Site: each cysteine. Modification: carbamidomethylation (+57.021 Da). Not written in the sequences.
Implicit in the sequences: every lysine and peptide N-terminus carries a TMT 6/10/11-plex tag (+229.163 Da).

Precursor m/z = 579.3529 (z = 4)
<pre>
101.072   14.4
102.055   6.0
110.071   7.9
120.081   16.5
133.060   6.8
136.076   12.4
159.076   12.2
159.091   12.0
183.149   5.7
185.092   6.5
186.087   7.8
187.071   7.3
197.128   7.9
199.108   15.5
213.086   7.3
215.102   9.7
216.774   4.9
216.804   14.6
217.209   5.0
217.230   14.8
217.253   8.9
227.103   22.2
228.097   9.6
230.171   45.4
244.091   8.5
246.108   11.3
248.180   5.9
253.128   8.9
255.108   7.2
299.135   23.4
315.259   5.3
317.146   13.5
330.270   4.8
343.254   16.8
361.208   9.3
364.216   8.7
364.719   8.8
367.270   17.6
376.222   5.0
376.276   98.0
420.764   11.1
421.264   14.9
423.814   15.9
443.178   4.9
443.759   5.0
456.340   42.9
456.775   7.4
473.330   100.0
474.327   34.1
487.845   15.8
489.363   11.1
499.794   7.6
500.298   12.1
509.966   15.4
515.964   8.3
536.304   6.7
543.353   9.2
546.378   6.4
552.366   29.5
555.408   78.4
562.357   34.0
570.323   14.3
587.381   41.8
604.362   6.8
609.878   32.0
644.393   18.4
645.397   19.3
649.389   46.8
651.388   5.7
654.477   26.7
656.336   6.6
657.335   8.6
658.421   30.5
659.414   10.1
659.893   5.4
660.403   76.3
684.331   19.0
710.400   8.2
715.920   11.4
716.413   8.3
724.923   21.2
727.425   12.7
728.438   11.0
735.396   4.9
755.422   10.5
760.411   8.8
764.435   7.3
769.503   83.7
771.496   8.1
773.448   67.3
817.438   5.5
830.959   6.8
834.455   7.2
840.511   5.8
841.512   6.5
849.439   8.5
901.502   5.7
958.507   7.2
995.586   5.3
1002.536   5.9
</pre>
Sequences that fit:
1) LLVVDPETDEQLKK [99%]
PTMs: only the fixed ones; Precursor mass error: +2.6 ppm; Cleavages seen: 13 of 13; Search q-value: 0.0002; Species: Rattus norvegicus; Precursor neutral mass: 2313.382 Da; Order not fixed by the main ion series: none
Marked peaks: y1 (376.28), b5 (769.50), b3 (555.41), y7^2 (660.40), y9^2 (773.45), cleaved tag (230.17), b2 (456.34), y6^2 (609.88), y5^2 (552.37), b4 (654.48), internal-PE (227.10), y8^2 (724.92), y2^2 (367.27), b1 (343.25), y3^2 (423.81), y4^2 (487.85), internal-PE-CO (199.11), immonium Q (101.07), y8-H2O^2 (715.92), internal-VD (215.10), y5-H2O^2 (543.35), y8-NH3^2 (716.41), y9^3 (515.96), internal-DP (213.09), y10^2 (830.96), internal-DP-CO (185.09), immonium E (102.06), a1 (315.26), internal-DPET (443.18)
Probably mixed in: MLLADQGQSWK (3+), giving y2 (562.36), b3 (587.38), y3 (649.39), b4 (658.42), b6 (901.50)

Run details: The specimen is from Rattus norvegicus. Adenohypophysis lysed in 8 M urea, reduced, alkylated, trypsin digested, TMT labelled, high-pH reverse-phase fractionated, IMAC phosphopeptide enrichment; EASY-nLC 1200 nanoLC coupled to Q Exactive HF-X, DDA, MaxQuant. Recorded for this sample: material: adenohypophysis; multiplexed conditions: negative control and GnRH (gonadorelin) treated. Protein cleavage by trypsin. The method of fragmentation was HCD.